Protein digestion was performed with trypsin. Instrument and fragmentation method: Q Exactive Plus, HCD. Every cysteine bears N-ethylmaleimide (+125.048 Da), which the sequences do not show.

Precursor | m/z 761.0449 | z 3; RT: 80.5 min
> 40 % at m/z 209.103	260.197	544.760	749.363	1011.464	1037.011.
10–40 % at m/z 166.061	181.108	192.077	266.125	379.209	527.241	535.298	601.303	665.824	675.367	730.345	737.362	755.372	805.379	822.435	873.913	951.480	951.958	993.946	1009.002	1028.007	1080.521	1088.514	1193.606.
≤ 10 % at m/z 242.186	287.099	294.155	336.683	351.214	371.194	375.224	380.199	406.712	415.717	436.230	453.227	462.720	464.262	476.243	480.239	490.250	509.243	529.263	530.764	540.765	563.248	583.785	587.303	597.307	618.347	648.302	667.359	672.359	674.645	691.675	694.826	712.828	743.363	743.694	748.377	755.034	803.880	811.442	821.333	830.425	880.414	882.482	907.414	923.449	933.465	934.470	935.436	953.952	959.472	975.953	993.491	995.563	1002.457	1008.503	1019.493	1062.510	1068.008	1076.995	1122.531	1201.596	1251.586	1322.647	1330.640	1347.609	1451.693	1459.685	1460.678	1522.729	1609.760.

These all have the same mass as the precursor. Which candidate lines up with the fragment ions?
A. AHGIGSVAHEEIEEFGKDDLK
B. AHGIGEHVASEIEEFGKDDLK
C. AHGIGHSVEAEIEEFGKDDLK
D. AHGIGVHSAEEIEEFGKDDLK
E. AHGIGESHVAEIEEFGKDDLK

Select D (AHGIGVHSAEEIEEFGKDDLK). The number of matched b and y ions is 38 for A, 35 for B, 37 for C, 46 for D and 35 for E.

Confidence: 0.99
Peak identities: 260.197 [y2 +LK], 375.224 [y3 +D], 490.250 [y4 +D], 618.347 [y5 +K], 675.367 [y6 +G], 822.435 [y7 +F], 951.480 [y8 +E], 476.243 [y8 2+], 1080.521 [y9 +E], 540.765 [y9 2+], 1193.606 [y10 +I], 597.307 [y10 2+], 1322.647 [y11 +E], 1451.693 [y12 +E], 1522.729 [y13 +A], 1609.760 [y14 +S], 805.379 [y14 2+], 873.913 [y15 2+ +H], 923.449 [y16 2+ +V], 951.958 [y17 2+ +G], 1008.503 [y18 2+ +I], 1037.011 [y19 2+ +G], 691.675 [y19 3+], 737.362 [y20 3+ +H], 209.103 [b2 +AH], 266.125 [b3 +G], 379.209 [b4 +I], 436.230 [b5 +G], 535.298 [b6 +V], 672.359 [b7 +H], 336.683 [b7 2+], 380.199 [b8 2+ +S], 830.425 [b9 +A], 415.717 [b9 2+], 959.472 [b10 +E], 480.239 [b10 2+], 1088.514 [b11 +E], 544.760 [b11 2+], 1201.596 [b12 +I], 601.303 [b12 2+], 1330.640 [b13 +E], 665.824 [b13 2+], 1459.685 [b14 +E], 730.345 [b14 2+], 803.880 [b15 2+ +F], 953.952 [b18 2+ +GKD], 1011.464 [b19 2+ +D], 1068.008 [b20 2+ +L], 242.186 [y2-H2O], 933.465 [y8-H2O], 1062.510 [y9-H2O], 1028.007 [y19-H2O 2+], 371.194 [b8-H2O 2+], 406.712 [b9-H2O 2+], 1002.457 [b19-H2O 2+], 181.108 [a2], 351.214 [a4], 755.034 [p-H2O 3+], 755.372 [p-NH3 3+], 294.155 [internal GVH], 1009.002 [y18 2+ isotope], 1460.678 [b14 isotope]